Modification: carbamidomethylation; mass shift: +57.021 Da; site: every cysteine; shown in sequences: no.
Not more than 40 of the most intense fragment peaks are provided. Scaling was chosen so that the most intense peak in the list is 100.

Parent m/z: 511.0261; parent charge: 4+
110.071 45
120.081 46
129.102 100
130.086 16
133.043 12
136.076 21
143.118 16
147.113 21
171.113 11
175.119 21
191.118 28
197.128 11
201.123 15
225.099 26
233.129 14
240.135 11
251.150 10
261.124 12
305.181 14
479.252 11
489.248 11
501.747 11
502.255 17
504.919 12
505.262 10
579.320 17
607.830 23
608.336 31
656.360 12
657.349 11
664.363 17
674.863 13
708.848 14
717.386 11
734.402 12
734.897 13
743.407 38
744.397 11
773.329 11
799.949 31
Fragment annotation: immonium H at 110.071, immonium F at 120.081, y1-18 at 129.102, y1-17 at 130.086, y1 at 147.113, a2 at 191.118, internal IS at 201.123, internal SH at 225.099, internal HI at 251.150, y3 at 305.181, y15^3+ at 579.320, y10^2+ at 607.830, y16^3+ at 608.336, y17^3+ at 657.349, y11^2+ at 664.363, y13-18^2+ at 734.402, y13-17^2+ at 734.897, y13^2+ at 743.407, y14^2+ at 799.949
Possible peptides: {"AFSHISALTQHHRIHTGK": "confident"}
PTMs: none
Elemental formula: C90H141N31O24
Intensity explained: 65%
Order not shown by the fragments: S6-A7, T9-H15, T16-G17

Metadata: Sample conditions: run type: standard. Fragmentation method: HCD. The sample consists of synthetic peptides.